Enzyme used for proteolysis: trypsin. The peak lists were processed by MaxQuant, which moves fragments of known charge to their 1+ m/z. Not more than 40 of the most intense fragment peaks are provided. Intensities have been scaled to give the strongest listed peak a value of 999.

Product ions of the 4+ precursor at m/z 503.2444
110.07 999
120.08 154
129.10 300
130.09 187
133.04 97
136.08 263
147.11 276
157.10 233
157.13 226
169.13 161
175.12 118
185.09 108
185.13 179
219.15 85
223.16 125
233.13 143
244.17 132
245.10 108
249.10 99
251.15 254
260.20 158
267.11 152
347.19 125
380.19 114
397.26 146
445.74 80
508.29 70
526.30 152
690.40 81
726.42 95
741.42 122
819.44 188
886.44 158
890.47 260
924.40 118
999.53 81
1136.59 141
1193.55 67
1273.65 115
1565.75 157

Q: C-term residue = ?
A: Lysine, symbol K.

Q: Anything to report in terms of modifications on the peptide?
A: Yes (oxidation on M3 and carbamidomethylation on C10).

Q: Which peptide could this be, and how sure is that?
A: SPM[+15.9949]IYEHHIC[+57.0215]SLEHLK
Confidence: 0.99
Also possible: -

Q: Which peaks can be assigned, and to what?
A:
110.07 → H immonium
129.10 → y1-H2O
147.11 → y1
136.08 → Y immonium
251.15 → int HI
157.10 → a2
130.09 → y1-NH3
886.44 → y7
260.20 → y2
1565.75 → y12
267.11 → int EH
526.30 → y4
397.26 → y3
1136.59 → y9
223.16 → int HI-CO
1273.65 → y10
380.19 → int LEH
245.10 → int PM[+15.9949]
185.09 → b2
249.10 → int EH-H2O
133.04 → C(cam) immonium
726.42 → y6
999.53 → y8
508.29 → y4-H2O

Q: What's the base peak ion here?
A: For m/z 110.07, the assignment is H immonium: the immonium ion of histidine.